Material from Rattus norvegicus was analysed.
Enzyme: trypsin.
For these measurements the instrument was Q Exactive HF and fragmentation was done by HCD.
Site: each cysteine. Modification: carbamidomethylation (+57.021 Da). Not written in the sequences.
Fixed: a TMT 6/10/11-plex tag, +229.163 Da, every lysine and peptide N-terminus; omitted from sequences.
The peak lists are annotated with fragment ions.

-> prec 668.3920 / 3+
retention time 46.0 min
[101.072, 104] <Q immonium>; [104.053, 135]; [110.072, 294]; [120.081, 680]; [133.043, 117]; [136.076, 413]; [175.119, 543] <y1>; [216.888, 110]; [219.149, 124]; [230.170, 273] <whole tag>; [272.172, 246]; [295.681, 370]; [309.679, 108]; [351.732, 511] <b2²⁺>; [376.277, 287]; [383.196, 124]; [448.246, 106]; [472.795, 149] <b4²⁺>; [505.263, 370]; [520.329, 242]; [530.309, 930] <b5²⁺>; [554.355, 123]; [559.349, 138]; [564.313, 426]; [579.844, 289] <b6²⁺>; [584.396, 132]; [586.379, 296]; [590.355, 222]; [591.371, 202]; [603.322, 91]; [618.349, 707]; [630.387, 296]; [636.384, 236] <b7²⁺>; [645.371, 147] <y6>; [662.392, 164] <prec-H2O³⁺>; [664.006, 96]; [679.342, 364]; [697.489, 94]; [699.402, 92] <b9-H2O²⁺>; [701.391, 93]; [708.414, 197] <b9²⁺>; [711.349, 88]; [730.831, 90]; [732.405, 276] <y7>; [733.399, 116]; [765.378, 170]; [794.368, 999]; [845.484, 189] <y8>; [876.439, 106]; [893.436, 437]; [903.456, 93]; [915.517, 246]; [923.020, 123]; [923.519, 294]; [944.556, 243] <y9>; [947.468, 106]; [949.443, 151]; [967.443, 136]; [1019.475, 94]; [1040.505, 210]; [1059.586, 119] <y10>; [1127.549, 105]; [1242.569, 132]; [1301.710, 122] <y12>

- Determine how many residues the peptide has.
  Length: 14 residues.

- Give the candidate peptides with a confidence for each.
  KDIEDVLSGIQTAR, almost certain, 99%
Likely co-fragmented peptide: VVMALGDYMGASCHACIGGTNVR/4 at m/z 667.82, with 559.349 (b3), 603.322 (y6), 630.387 (b4), 876.439 (y8), 915.517 (b7)